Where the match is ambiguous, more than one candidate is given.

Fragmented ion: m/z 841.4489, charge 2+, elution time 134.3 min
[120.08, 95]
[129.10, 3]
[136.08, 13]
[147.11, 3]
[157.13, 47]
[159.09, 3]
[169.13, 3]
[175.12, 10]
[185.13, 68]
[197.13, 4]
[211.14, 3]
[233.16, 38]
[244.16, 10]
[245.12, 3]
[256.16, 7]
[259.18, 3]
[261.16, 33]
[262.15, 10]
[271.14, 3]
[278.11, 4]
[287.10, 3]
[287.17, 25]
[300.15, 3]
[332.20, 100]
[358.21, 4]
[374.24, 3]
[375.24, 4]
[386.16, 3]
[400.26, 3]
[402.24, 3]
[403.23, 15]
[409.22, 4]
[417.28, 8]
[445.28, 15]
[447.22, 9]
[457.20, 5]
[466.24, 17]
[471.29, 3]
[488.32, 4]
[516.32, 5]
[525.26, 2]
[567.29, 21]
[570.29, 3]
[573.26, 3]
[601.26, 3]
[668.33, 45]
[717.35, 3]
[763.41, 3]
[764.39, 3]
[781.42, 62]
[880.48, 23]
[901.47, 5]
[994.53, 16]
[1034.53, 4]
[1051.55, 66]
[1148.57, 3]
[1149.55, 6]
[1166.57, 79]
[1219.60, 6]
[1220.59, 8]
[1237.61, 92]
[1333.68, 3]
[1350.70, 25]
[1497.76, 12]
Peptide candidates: {"AIFLADGNVLTTGFSR": "99%"}
Elemental formula: C76H120N20O23; Calculated monoisotopic mass: 1680.8835 Da; Explained intensity: 88%; Bonds covered: 14 of 15; Species: Sparus aurata; Neutral mass: 1680.883 Da
Marked peaks: b3+ = 332.20, immonium F = 120.08, y12+ = 1237.61, y11+ = 1166.57, b2+ = 185.13, y10+ = 1051.55, y7+ = 781.42, a2+ = 157.13, y6+ = 668.33, internal-IF-CO = 233.16, internal-IF = 261.16, y13+ = 1350.70, y8+ = 880.48, y5+ = 567.29, y4+ = 466.24, y9+ = 994.53, b4+ = 445.28, y14+ = 1497.76, y1+ = 175.12, y2+ = 262.15, internal-FLAD = 447.22, y12-NH3+ = 1220.59, a4+ = 417.28, y11-NH3+ = 1149.55, y12-H2O+ = 1219.60, b9+ = 901.47, b5+ = 516.32, y3+ = 409.22, a5+ = 488.32, y10-NH3+ = 1034.53, y7-H2O+ = 763.41, internal-LAD = 300.15, internal-DGNV = 386.16, internal-GNV = 271.14, internal-IFL = 374.24, y11-H2O+ = 1148.57, y13-NH3+ = 1333.68, y2-NH3+ = 245.12, internal-DGN = 287.10, y7-NH3+ = 764.39

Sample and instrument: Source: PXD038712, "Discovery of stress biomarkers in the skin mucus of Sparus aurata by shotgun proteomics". The analysed material came from Sparus aurata. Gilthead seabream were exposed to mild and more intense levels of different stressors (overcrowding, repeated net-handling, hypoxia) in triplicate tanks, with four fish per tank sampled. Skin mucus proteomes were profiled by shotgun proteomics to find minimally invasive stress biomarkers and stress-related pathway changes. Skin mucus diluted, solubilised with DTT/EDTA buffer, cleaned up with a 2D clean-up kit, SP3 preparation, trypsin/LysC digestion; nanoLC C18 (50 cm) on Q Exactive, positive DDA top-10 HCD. The sample: material: skin mucus; treatment: hypoxia. Protease: trypsin. The measurements were made on Q Exactive.